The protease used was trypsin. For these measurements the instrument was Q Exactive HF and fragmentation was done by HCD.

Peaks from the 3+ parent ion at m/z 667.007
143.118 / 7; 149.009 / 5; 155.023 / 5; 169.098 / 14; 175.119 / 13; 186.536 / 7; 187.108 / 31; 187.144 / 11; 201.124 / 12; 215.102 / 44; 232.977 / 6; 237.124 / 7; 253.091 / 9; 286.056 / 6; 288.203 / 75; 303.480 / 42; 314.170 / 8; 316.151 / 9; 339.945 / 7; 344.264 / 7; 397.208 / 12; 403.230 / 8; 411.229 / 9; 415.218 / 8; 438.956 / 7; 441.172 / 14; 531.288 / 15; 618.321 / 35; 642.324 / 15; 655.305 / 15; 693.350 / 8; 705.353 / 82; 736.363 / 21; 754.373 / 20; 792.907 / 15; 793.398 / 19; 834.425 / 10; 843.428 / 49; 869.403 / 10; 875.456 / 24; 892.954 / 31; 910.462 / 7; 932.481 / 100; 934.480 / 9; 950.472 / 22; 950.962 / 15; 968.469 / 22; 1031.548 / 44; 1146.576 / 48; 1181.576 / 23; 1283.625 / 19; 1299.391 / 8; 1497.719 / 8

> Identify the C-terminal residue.
That is arginine (R).

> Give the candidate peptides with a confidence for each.
VDVTLSTHDVGGLSSQDIR (prob. 0.99)

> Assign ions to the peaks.
* 175.12 = y1
* 187.11 = a2
* 201.12 = internal VT
* 215.10 = b2
* 253.09 = internal HD
* 288.20 = y2
* 314.17 = b3
* 316.15 = internal DVT
* 397.21 = b4-18
* 403.23 = y3
* 415.22 = b4
* 441.17 = internal STHD
* 531.29 = y4
* 618.32 = y5
* 642.32 = y12^2
* 705.35 = y6
* 736.36 = y14^2
* 792.91 = y15^2
* 834.43 = y16-18^2
* 843.43 = y16^2
* 875.46 = y8
* 892.95 = y17^2
* 932.48 = y9
* 950.47 = y18^2
* 968.47 = b9
* 1031.55 = y10
* 1146.58 = y11
* 1181.58 = b12
* 1283.63 = y12

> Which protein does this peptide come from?
Pterin-4-alpha-carbinolamine dehydratase (Pcd, O76454), residues 161 to 179.

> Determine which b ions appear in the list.
b2, b3, b4, b9 and b12.

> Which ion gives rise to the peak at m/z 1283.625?
The m/z 1283.625 peak is y12, meaning the last 12 residues (HDVGGLSSQDIR), charge 1+.

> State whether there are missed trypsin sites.
Count: 0.